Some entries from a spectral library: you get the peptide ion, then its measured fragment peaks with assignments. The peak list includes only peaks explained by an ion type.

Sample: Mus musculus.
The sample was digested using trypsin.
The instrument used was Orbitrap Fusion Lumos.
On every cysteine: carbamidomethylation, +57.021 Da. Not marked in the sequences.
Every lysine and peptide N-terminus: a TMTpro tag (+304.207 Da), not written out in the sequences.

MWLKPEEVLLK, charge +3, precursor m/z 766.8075
159.091: 9 imm. W
305.214: 55 whole tag
356.144: 12 int PEE
408.259: 9 a_1
436.254: 31 b_1
451.319: 100 y_1
455.212: 7 int PEEV
564.402: 26 y_2
584.362: 10 b_4^2
594.338: 8 a_2
622.333: 37 b_2
677.485: 16 y_3
732.470: 6 int WLK
735.417: 39 b_3
761.929: 10 b_7^2
811.464: 7 b_8^2
1131.689: 28 y_7
Confidence in the match: 99%

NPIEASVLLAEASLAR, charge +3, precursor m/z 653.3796
175.118: 19 y_1
183.076: 6 int EA-H2O
183.149: 9 int PI-CO
185.128: 5 int LA
201.086: 5 int EA
211.144: 7 int PI
246.155: 6 y_2
305.214: 14 whole tag
419.256: 98 b_1
446.271: 13 y_4
516.309: 27 b_2
517.308: 29 y_5
601.398: 52 a_3
629.393: 93 b_3
646.351: 36 y_6
717.387: 71 y_7
758.435: 87 b_4
829.472: 28 b_5
830.471: 69 y_8
898.493: 100 b_6-H2O
916.503: 24 b_6
943.554: 56 y_9
997.561: 30 b_7-H2O
1015.571: 8 b_7
1042.622: 8 y_10
1129.654: 10 y_11
1200.690: 5 y_12
1329.734: 9 y_13
Confidence in the match: 99%

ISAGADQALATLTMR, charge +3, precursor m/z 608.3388
157.133: 4 int AL-CO
175.119: 16 y_1
185.128: 4 int AL
187.071: 8 int AD
215.139: 11 int TL
244.092: 31 int DQ
289.133: 7 y_2-NH3
305.214: 15 whole tag
306.159: 5 y_2
315.129: 12 int ADQ
390.180: 8 y_3-NH3
390.303: 10 a_1
407.207: 13 y_3
418.298: 48 b_1
487.321: 13 b_2-H2O
505.330: 29 b_2
520.291: 15 y_4
548.373: 10 a_3
558.356: 18 b_3-H2O
576.367: 40 b_3
621.338: 43 y_5
633.388: 100 b_4
651.324: 6 y_13-NH3^2
674.365: 8 y_6-H2O
676.431: 8 a_5
692.375: 86 y_6
704.425: 68 b_5
787.448: 5 y_7-H2O
801.441: 6 b_6-H2O
805.459: 70 y_7
819.452: 48 b_6
876.495: 40 y_8
929.501: 4 b_7-H2O
947.509: 12 b_7
987.528: 8 y_9-NH3
1004.553: 7 y_9
1018.548: 30 b_8
Confidence in the match: 99%

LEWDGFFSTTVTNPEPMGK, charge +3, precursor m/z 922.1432
120.080: 83 imm. F
159.091: 7 imm. W
173.128: 6 int TV-CO
199.107: 9 int PE-CO
201.123: 9 int TV
212.102: 8 int NP
216.097: 5 int TN
227.102: 23 int PE
235.107: 9 int FS
305.214: 39 whole tag
341.145: 6 int NPE
368.720: 15 y_4^2
390.302: 15 a_1
418.298: 51 b_1
451.319: 53 y_1
481.765: 7 y_6^2
508.340: 47 y_2
547.340: 36 b_2
639.380: 21 y_3
733.419: 11 b_3
736.433: 100 y_4
847.463: 6 y_5-H2O
848.445: 35 b_4
865.474: 5 y_5
905.467: 98 b_5
962.527: 31 y_6
1024.540: 30 a_6
1052.534: 75 b_6
1199.602: 19 b_7
1268.623: 8 b_8-H2O
1286.635: 7 b_8
Confidence in the match: 99%

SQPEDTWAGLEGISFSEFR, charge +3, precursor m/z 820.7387
120.080: 38 imm. F
143.117: 12 int GL-CO
158.092: 9 y_1-NH3
159.091: 85 imm. W
171.112: 9 int GL
175.118: 28 y_1
199.107: 7 int PE-CO
217.081: 8 int DT
227.102: 12 int PE
305.160: 7 y_2-NH3
305.214: 27 whole tag
322.187: 26 y_2
342.129: 21 int PED
392.246: 17 b_1
451.229: 7 y_3
492.309: 7 a_2
502.294: 13 b_2-H2O
520.304: 100 b_2
685.329: 8 y_5
746.399: 21 b_4
772.360: 46 y_6
861.424: 47 b_5
885.446: 9 y_7
942.465: 69 y_8
944.463: 41 b_6-H2O
962.473: 57 b_6
1071.507: 40 y_9
1241.613: 53 y_11
1276.610: 7 b_9
1312.648: 29 y_12
Confidence in the match: 99%